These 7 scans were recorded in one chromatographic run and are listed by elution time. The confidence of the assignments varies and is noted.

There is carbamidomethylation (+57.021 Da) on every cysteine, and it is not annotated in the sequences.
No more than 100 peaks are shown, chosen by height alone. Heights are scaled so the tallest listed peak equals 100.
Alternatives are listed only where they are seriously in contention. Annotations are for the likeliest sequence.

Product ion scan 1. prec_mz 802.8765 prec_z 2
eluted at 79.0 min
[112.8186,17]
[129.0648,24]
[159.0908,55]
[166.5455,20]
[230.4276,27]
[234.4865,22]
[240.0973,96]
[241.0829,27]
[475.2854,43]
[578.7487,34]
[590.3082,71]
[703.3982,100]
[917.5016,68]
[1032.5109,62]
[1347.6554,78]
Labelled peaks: 475.2854 [y4]; 590.3082 [y5]; 703.3982 [y6]; 917.5016 [y8]; 1032.5109 [y9]; 1347.6554 [y11]; 240.0973 [b2-H2O]; 241.0829 [b2-NH3]; 159.0908 [imm. W]
Sequence: EQEWDDVIDTNLK, probability 99%
Calculated mass: 1603.7366 Da
Precursor mass error: +1.2 ppm
Backbone bonds with an ion: 6 of 12

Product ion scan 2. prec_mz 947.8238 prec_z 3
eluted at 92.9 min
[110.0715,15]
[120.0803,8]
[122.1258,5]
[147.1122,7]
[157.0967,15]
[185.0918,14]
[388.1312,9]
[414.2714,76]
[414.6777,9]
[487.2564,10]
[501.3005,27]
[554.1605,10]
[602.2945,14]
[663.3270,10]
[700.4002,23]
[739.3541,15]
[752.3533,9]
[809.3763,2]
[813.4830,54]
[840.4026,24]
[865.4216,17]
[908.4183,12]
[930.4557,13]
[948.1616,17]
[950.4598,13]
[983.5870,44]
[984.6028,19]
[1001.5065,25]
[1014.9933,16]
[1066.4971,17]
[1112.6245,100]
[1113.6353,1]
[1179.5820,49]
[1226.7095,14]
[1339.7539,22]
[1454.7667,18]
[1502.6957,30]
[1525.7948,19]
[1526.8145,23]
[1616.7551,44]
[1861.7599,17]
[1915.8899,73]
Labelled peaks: 147.1122 [y1]; 414.2714 [y4]; 501.3005 [y5]; 700.4002 [y7]; 813.4830 [y8]; 983.5870 [y10]; 1112.6245 [y11]; 1339.7539 [y13]; 1454.7667 [y14]; 185.0918 [b2]; 602.2945 [b7]; 739.3541 [b8]; 840.4026 [b9]; 1066.4971 [b11]; 1179.5820 [b12]; 1502.6957 [b15]; 1616.7551 [b16]; 865.4216 [b17++]; 1915.8899 [b19]; 1014.9933 [b20++]; 157.0967 [a2]; 110.0715 [imm. H]; 120.0803 [imm. F]; 1113.6353 [y11 isotope]
Sequence: SPFGGGVHTPELHADNLEGILAQSPGLK, probability 99%
Calculated mass: 2840.4457 Da
Precursor mass error: +1.4 ppm
Backbone bonds with an ion: 17 of 27

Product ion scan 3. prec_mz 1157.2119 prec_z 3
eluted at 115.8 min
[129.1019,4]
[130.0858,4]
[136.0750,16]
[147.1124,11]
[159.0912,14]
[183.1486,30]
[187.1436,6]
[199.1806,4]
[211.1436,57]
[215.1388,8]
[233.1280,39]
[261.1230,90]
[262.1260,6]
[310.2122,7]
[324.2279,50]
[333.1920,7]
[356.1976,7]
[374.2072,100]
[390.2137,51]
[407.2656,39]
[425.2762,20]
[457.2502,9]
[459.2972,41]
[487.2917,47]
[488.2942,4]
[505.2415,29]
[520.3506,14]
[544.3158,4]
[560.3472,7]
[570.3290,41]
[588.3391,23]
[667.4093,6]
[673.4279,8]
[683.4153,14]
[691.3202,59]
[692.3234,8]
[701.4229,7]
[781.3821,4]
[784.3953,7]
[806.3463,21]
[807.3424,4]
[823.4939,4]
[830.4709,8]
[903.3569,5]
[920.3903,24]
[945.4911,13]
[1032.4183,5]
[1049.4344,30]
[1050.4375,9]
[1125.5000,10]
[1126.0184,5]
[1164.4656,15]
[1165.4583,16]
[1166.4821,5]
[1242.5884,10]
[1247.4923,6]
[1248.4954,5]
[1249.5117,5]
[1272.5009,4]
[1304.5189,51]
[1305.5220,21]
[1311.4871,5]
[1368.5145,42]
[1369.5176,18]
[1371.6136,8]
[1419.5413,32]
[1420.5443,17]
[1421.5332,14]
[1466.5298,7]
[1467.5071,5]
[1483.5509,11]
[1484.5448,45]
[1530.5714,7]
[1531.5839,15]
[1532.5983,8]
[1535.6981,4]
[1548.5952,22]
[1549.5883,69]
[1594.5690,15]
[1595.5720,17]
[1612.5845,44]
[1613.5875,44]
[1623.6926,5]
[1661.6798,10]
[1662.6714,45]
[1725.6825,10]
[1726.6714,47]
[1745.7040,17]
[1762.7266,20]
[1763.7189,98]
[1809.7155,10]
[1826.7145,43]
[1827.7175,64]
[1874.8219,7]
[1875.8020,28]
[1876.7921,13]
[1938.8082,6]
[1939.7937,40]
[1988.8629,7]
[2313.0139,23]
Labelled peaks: 147.1124 [y1]; 784.3953 [y7]; 1242.5884 [y11]; 211.1436 [b2]; 324.2279 [b3]; 823.4939 [b8]; 129.1019 [y1-H2O]; 130.0858 [y1-NH3]; 183.1486 [a2]; 136.0750 [imm. Y]
Sequence: LPIIGTEVYDESNEIDFYEDTEINGSHIEK, probability 90%
Calculated mass: 3468.6097 Da
Precursor mass error: +1.2 ppm
Backbone bonds with an ion: 6 of 29
Looks chimeric with: YPIITIEDGM[+15.9949]DENDWDGWK/2 at m/z 1157.01, with 261.1230 [b2]; 333.1920 [y2]; 374.2072 [b3]; 390.2137 [y3]; 487.2917 [b4]; 505.2415 [y4]; 588.3391 [b5]; 691.3202 [y5]; 701.4229 [b6]; 806.3463 [y6]; 830.4709 [b7]; 920.3903 [y7]; 945.4911 [b8]; 1049.4344 [y8]; 1164.4656 [y9]; 1311.4871 [y10]; 1368.5145 [y11]; 1483.5509 [y12]; 1612.5845 [y13]; 1826.7145 [y15]; 1939.7937 [y16]

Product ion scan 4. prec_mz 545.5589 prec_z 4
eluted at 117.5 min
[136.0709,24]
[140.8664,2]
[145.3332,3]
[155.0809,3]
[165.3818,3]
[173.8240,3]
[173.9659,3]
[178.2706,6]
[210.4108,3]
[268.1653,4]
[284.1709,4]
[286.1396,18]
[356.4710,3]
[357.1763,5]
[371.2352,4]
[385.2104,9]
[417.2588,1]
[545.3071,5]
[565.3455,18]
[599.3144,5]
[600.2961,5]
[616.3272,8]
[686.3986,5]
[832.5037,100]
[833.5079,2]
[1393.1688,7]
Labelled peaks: 284.1709 [y2]; 565.3455 [y5]; 832.5037 [y8]; 616.3272 [b6]; 599.3144 [b6-NH3]; 155.0809 [PG internal]; 268.1653 [PGL internal]; 286.1396 [IGD internal]; 357.1763 [AIGD internal]; 385.2104 [GDIV internal]; 833.5079 [y8 isotope]
Sequence: TSISNIYAIGDIVPGLPLAHK, probability 60%

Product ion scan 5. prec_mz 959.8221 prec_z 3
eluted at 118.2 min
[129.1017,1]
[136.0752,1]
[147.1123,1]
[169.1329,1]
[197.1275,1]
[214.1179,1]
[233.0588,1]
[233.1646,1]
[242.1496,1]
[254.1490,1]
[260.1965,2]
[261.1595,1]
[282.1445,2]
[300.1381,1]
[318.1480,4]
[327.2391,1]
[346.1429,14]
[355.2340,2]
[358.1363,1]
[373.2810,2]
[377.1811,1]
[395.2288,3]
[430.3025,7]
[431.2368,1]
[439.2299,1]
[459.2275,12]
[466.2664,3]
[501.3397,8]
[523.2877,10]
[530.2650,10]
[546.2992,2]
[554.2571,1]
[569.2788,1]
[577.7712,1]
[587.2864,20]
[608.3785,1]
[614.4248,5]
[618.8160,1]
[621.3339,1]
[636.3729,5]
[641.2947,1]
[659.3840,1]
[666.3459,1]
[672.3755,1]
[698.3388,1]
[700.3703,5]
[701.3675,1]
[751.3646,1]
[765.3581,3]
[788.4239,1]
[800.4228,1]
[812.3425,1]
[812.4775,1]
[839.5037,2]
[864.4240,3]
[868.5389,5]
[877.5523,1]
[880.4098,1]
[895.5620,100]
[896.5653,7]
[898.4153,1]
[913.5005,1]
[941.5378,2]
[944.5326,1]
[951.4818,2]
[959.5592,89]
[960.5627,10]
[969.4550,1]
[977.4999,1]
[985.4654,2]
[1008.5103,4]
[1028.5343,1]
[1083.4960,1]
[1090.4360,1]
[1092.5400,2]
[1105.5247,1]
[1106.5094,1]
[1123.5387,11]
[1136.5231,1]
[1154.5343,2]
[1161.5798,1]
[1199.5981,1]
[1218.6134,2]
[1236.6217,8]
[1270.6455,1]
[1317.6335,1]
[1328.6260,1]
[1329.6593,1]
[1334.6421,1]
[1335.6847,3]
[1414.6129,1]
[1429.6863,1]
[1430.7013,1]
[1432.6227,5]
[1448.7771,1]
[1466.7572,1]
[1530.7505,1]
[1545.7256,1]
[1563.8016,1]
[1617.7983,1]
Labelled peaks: 147.1123 [y1]; 765.3581 [y8]; 864.4240 [y9]; 1092.5400 [y11]; 1334.6421 [y13]; 1530.7505 [y15]; 1617.7983 [y16]; 261.1595 [b2]; 129.1017 [y1-H2O]; 800.4228 [y9-CH4SO]; 1028.5343 [y11-CH4SO]; 1270.6455 [y13-CH4SO]; 1466.7572 [y15-CH4SO]; 233.1646 [a2]
Sequence: FLIGIGQTEMAVSPVNQDIVSM[+15.9949]GANAAK, probability 60%

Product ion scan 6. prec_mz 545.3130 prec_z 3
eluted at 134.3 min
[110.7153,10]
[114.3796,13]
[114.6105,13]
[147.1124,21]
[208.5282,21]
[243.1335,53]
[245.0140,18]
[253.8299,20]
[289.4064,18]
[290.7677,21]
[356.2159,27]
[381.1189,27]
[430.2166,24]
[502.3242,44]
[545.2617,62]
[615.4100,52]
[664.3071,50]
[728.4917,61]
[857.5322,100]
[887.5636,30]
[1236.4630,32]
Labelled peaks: 147.1124 [y1]; 502.3242 [y4]; 615.4100 [y5]; 728.4917 [y6]; 857.5322 [y7]; 381.1189 [b3]; 664.3071 [b6]; 243.1335 [IE internal]; 356.2159 [IEI internal]
Sequence: YGCVLAIEILELLK, probability 99%
Calculated mass: 1632.9161 Da
Precursor mass error: +0.7 ppm
Backbone bonds with an ion: 7 of 13

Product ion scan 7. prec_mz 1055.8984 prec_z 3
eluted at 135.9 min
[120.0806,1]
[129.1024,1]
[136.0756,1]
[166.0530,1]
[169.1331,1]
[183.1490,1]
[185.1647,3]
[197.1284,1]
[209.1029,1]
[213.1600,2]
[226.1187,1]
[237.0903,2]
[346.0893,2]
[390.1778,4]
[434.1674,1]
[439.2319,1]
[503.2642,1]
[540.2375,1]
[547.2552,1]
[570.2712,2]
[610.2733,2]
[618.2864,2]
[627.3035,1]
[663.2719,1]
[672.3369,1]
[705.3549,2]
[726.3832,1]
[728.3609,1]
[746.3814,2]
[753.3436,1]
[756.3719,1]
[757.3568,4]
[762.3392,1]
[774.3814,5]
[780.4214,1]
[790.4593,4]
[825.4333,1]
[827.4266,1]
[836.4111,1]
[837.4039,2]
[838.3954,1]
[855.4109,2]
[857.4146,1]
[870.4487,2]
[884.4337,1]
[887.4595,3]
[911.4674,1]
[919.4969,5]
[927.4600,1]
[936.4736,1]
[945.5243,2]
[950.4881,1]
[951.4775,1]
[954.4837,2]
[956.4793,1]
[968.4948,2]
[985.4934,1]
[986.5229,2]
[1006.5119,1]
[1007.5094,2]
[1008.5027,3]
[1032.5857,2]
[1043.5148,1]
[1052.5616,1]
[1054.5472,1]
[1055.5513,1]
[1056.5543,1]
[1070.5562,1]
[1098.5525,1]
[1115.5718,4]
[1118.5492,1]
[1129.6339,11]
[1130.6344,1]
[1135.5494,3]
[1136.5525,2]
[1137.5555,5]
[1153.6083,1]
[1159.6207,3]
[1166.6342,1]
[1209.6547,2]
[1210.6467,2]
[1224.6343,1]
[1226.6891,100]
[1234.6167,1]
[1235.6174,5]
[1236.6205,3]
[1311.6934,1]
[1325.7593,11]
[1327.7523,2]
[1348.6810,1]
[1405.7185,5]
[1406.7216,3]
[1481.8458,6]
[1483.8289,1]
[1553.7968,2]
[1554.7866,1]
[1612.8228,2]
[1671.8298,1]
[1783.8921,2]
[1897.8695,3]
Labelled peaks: 790.4593 [y7]; 919.4969 [y8]; 1032.5857 [y9]; 1129.6339 [y10]; 1226.6891 [y11]; 1325.7593 [y12]; 1481.8458 [y14]; 434.1674 [b4]; 547.2552 [b5]; 618.2864 [b6]; 774.3814 [b8]; 887.4595 [b9]; 986.5229 [b10]; 1115.5718 [b11]; 1311.6934 [b13]; 1553.7968 [b16]; 1209.6547 [y11-NH3]; 756.3719 [b8-H2O]; 757.3568 [b8-NH3]; 1098.5525 [b11-NH3]; 746.3814 [a8]; 169.1331 [PV-CO internal]; 185.1647 [VI-CO internal]; 197.1284 [PV internal]; 213.1600 [VI internal]; 439.2319 [PVAGN internal]; 570.2712 [PVAGNM internal]; 120.0806 [imm. F]; 1130.6344 [y10 isotope]
Sequence: FGNDIAGVIVEPVAGNMGVVPPIEGFLQGLR, probability 99%
Calculated mass: 3164.6692 Da
Precursor mass error: +1.3 ppm
Backbone bonds with an ion: 16 of 30

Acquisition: Organism of origin: Staphylococcus aureus. The peptides result from digestion with trypsin. These spectra were measured on Orbitrap Fusion Lumos.